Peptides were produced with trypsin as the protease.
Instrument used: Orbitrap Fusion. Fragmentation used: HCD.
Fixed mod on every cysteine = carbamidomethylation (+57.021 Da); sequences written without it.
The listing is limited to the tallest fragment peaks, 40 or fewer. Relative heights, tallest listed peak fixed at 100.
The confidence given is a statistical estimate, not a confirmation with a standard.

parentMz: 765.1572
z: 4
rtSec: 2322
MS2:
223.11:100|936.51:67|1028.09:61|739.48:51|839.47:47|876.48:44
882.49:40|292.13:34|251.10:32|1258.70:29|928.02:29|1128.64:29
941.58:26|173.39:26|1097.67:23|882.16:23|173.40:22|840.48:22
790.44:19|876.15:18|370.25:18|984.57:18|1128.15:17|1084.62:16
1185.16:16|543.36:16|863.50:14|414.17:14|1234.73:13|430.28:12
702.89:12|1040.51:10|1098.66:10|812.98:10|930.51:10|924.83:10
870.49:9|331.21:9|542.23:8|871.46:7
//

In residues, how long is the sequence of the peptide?
27 residues long.

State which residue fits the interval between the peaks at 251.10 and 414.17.
The spacing comes out at 163.07. That corresponds to tyrosine (Y), residue mass 163.06.

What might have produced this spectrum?
SYYQFNSLSIETYKVHGVTTPVIVGVR [secure]

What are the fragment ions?
223.11 a2+ | 251.10 b2+ | 292.13 internal YQ | 331.21 y3+ | 370.25 y7++ | 414.17 b3+ | 430.28 y4+ | 542.23 b4+ | 543.36 y5+ | 739.48 y7+ | 790.44 y22+++ | 812.98 y15++ | 839.47 y23+++ | 863.50 y16++ | 882.16 y24+++ | 882.49 y24+++ M+1 | 928.02 y17++ | 936.51 y25+++ | 941.58 y9+ | 984.57 y18++ | 1028.09 y19++ | 1084.62 y20++ | 1097.67 y11+ | 1128.15 y21++ | 1128.64 y21++ M+1 | 1185.16 y22++ | 1234.73 y12+ | 1258.70 y23++